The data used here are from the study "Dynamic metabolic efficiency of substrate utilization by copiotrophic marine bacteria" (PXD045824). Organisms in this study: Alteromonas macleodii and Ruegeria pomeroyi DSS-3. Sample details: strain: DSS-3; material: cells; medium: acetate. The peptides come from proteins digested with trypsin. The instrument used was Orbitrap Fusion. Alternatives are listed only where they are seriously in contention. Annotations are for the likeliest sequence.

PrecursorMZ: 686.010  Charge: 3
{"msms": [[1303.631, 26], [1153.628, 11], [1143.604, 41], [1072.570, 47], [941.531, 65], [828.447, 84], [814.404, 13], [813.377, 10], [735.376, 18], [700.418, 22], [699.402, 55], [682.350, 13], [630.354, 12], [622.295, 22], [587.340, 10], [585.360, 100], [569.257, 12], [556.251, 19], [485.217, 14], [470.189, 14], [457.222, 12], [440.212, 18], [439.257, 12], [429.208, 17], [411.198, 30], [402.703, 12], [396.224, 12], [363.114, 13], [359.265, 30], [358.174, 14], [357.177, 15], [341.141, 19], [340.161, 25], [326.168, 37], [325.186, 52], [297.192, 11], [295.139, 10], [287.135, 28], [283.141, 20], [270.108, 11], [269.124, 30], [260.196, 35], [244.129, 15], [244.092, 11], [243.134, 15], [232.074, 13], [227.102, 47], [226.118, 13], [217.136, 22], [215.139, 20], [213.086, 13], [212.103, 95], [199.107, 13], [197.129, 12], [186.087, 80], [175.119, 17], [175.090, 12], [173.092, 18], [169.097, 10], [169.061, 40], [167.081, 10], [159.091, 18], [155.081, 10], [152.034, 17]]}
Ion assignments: 155.081 = int. TA-18; 169.061 = b_2-17; 169.097 = int. AP; 173.092 = int. TA; 186.087 = b_2; 199.107 = int. PE-28; 212.103 = int. PN; 215.139 = int. LE-28; 226.118 = int. TAA-18; 227.102 = int. PE; 232.074 = int. C[Carbamidomethyl]A; 243.134 = int. LE; 244.092 = int. EN; 244.129 = int. TAA; 260.196 = y_2; 269.124 = b_3-18; 270.108 = b_3-17; 283.141 = int. APN; 287.135 = b_3; 325.186 = int. PNL; 340.161 = b_4-18; 341.141 = b_4-17; 357.177 = int. LEN; 358.174 = b_4; 359.265 = y_3; 363.114 = int. C[Carbamidomethyl]AM; 396.224 = int. APNL; 411.198 = b_5-18; 429.208 = b_5; 439.257 = int. PEVL; 440.212 = int. NPEV; 470.189 = int. ENPE; 485.217 = int. PNLC[Carbamidomethyl]; 556.251 = int. PNLC[Carbamidomethyl]A; 585.360 = y_5; 622.295 = b_7-18; 699.402 = y_6; 735.376 = b_8-18; 814.404 = y_14^2; 828.447 = y_7; 941.531 = y_8; 1072.570 = y_9; 1143.604 = y_10; 1303.631 = y_11
Possible peptides:
- GQTAAPNLC[Carbamidomethyl]AMLENPEVLK [high, 99%]
Share of listed intensity explained: 82%; Cleavages seen: 13 of 18; Species: Ruegeria pomeroyi; Precursor neutral mass: 2055.008 Da; Stretches of unproven order: G1-Q2, P6-L8, P15-E16, L18-K19